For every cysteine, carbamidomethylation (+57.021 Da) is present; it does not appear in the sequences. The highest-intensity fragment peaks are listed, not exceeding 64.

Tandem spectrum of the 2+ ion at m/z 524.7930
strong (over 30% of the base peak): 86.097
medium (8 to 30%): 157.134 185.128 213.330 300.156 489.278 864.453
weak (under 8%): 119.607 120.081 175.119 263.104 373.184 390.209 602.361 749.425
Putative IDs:
1) LADFLVSQR | firm, 99%
Mods: none; Molecular formula: C47H77N13O14; Theoretical neutral mass: 1047.5713 Da; Precursor error: +0.1 ppm; Intensity explained: 93%; Cleavages seen: 6 of 8; Precursor neutral mass: 1047.571 Da
Ions assigned:
175.119 y1
390.209 y3
489.278 y4
602.361 y5
749.425 y6
864.453 y7
185.128 b2
300.156 b3
373.184 y3-NH3
157.134 a2
263.104 int DF
86.097 imm(L/I)
120.081 imm(F)

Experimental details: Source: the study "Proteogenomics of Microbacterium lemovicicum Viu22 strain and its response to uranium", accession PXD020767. Organism of origin: Microbacterium sp. LEw-1055. Conditions of this sample: strain: Viu22. Enzymatic digestion was performed using trypsin. Instrument = Q Exactive HF.